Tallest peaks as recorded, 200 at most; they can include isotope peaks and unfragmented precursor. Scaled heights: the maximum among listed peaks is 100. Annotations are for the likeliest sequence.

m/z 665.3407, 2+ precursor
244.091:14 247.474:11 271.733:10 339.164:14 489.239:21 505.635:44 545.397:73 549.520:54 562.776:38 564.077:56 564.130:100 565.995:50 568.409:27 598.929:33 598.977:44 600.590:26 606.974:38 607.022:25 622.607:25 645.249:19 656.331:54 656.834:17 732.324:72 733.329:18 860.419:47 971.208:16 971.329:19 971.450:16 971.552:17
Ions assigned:
244.091: b2
339.164: b3-18
489.239: y4
656.331: precursor-18(2+)
656.834: precursor-18(2+) iso1
732.324: y6
733.329: y6 iso1
860.419: y7
First choice: ENLLKNEAENR (90%)
Molecular formula: C54H92N18O21 | Monoisotopic mass: 1328.6684 Da | Mass error: -1.2 ppm | Matched intensity: 26% | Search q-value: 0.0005 | Source protein: Alanine--tRNA ligase (SS50377_12389, V6LRW9) | Precursor neutral mass: 1328.667 Da

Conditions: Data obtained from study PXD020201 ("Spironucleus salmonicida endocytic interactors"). Source species: Spironucleus salmonicida. Sample details: extract: native anti-HA co-immunoprecipitation eluate. Digestion enzyme: trypsin. Instrument used: Orbitrap Fusion Lumos.